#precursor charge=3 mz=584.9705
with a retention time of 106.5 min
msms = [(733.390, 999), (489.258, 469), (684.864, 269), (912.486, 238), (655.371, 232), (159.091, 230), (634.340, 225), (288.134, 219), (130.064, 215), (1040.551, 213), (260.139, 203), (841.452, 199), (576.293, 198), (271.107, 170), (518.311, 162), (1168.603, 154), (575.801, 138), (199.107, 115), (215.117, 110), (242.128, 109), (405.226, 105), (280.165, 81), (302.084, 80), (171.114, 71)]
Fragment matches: 159.091 is imm W | 171.114 is internal TP-CO | 199.107 is internal TP | 260.139 is a2 | 288.134 is b2 | 405.226 is y3 | 518.311 is y4 | 576.293 is y9-NH3++ | 634.340 is y10++ | 655.371 is y5 | 684.864 is y11++ | 733.390 is y12++ | 841.452 is y6 | 912.486 is y7 | 1040.551 is y8 | 1168.603 is y9
Leading candidate: WTPTVQQAWHLMVR - 99%
Calculated monoisotopic mass: 1751.8930 Da
Matched intensity: 74%
Cleavages seen: 10 of 13
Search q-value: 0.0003
Measured neutral mass: 1751.890 Da

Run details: Protease for the digest: trypsin. Spectra were acquired on LTQ Orbitrap Elite.